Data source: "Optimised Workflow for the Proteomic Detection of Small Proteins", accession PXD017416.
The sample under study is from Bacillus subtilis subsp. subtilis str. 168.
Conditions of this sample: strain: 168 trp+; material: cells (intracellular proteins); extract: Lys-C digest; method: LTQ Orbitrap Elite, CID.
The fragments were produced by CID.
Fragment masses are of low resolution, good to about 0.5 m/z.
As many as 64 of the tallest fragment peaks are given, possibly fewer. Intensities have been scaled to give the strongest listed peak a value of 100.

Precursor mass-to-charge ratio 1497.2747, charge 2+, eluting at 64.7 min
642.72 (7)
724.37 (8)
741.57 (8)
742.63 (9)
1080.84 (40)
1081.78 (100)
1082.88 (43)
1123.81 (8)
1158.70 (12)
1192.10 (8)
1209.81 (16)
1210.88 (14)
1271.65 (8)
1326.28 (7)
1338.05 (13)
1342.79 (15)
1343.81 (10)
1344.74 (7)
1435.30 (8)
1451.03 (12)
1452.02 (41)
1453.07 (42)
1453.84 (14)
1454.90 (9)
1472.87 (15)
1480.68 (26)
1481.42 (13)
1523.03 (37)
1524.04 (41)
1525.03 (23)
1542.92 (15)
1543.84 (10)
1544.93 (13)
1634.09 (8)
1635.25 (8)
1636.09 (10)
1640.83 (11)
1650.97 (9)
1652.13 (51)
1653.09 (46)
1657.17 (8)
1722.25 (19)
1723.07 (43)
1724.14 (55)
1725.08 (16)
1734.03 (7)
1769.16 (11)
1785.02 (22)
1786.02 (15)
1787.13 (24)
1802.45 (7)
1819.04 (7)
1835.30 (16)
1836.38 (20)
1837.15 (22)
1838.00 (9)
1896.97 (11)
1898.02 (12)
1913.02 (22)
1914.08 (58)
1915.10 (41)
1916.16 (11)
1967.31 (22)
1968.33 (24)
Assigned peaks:
- y5, 642.72
- y9, 1080.84
- y10, 1209.81
- y11, 1338.05
- y12, 1452.02
- y13, 1523.03
- y14, 1652.13
- y15, 1723.07
- y17, 1967.31
- b7, 741.57
- b11, 1158.70
- b12, 1271.65
- b13, 1342.79
- b15, 1542.92
- b16, 1657.17
- b17, 1785.02
- b18, 1914.08
- y14-H2O, 1634.09
- y16-NH3, 1819.04
- b18-NH3, 1896.97
- y10+i, 1210.88
- b13+i, 1343.81
- y12+i, 1453.07
- y13+i, 1524.04
- b15+i, 1543.84
- y14-H2O+i, 1635.25
- y14+i, 1653.09
- y15+i, 1724.14
- b17+i, 1786.02
- b18-NH3+i, 1898.02
- b18+i, 1915.10
- y17+i, 1968.33
Candidate: NNILSQASQAMLAQ(+0.98)ANQQ(+0.98)PQNVLQLLR [30%] / NNILSQASQAMLAQ(+0.98)ANQQPQN(+0.98)VLQLLR [15%] / NNILSQASQAMLAQ(+0.98)ANQQPQNVLQ(+0.98)LLR [10%] / NNILSQASQAMLAQ(+0.98)ANQQPQ(+0.98)NVLQLLR [10%] / something unlisted [35%]
Measured neutral mass: 2992.535 Da